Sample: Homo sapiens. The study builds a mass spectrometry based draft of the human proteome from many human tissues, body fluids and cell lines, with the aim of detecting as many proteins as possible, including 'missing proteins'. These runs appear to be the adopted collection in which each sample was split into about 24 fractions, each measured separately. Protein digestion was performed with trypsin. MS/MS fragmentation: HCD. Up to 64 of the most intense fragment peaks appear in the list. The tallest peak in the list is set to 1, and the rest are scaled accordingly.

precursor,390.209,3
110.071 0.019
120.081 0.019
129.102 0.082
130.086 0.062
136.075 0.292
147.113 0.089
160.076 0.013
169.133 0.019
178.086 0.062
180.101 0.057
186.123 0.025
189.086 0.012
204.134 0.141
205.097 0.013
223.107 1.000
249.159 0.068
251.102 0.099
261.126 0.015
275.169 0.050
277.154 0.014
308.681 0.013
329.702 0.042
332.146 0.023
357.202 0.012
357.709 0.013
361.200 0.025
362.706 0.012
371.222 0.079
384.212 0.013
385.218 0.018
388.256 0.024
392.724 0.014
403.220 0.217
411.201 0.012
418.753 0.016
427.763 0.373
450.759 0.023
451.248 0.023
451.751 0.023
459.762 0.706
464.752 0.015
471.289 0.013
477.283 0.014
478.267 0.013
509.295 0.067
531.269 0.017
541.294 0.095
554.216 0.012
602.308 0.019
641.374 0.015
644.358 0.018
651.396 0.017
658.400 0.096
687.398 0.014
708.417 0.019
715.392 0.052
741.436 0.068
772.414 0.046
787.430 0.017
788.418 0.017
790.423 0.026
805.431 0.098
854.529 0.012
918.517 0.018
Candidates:
1. SYLM(ox)NRLAGK (99%)
Chemical formula: C50H85N15O15S | Calculated monoisotopic mass: 1167.6070 Da | Observed mass: 1167.605 Da | Residues the ladder does not order: N5-R6
Interpreted peaks: 147.113: y1, 204.134: y2, 275.169: y3, 388.256: y4, 658.400: y6, 329.702: y6^2, 805.431: y7, 403.220: y7^2, 918.517: y8, 459.762: y8^2, 541.294: y9^2, 361.200: y9^3, 251.102: b2, 129.102: y1-18, 130.086: y1-17, 186.123: y2-18, 641.374: y6-17, 741.436: y7-64, 371.222: y7-64^2, 427.763: y8-64^2, 451.248: y8-17^2, 509.295: y9-64^2, 223.107: a2, 249.159: internal-YL-28, 261.126: internal-LM(ox), 277.154: internal-YL, 531.269: internal-LM(ox)NR, 136.075: imm. Y, 451.751: y8-17^2 13C